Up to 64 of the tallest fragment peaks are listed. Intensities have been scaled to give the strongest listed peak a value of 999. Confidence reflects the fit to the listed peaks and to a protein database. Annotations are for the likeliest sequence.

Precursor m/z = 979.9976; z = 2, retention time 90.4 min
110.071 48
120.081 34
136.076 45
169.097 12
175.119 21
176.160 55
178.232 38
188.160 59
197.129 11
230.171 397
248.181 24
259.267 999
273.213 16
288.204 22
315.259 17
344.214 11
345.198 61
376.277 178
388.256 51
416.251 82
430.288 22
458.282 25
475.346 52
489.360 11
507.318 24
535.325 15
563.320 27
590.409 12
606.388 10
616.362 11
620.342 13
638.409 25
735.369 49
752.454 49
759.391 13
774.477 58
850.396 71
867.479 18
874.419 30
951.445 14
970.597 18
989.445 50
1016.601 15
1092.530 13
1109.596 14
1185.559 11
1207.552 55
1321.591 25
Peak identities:
| m/z | ion |
|---|---|
| 376.28 | y_1 |
| 475.35 | y_2 |
| 638.41 | y_3 |
| 752.45 | y_4 |
| 867.48 | y_5 |
| 416.25 | b_1 |
| 563.32 | b_2 |
| 620.34 | b_3 |
| 735.37 | b_4 |
| 850.40 | b_5 |
| 1092.53 | b_7 |
| 1207.55 | b_8 |
| 1321.59 | b_9 |
| 388.26 | a_1 |
| 535.33 | a_2 |
| 120.08 | imm. F |
| 136.08 | imm. Y |
| 230.17 | cleaved tag |
Possible peptides:
1. (+229.16)-WFGDN(+0.98)ELN(+0.98)NYVK(+229.16) 99%
Modified residues: a TMT 6/10/11-plex tag on the N-terminus, deamidation on N5, deamidation on N8 and a TMT 6/10/11-plex tag on K12; Chemical formula: C85[13C]8H133N17[15N]2O27; Theoretical neutral mass: 1957.9827 Da; Mass error: -1.1 ppm; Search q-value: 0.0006; Source protein: Spore coat protein SA (cotSA, P46915); Species: Bacillus subtilis

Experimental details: This one is from Bacillus subtilis PY79. The sample: strain: PY79; material: mature spores; extract: high pH reversed-phase peptide fraction; fraction: 3. The enzyme used for digestion was trypsin. Measured on Orbitrap Fusion.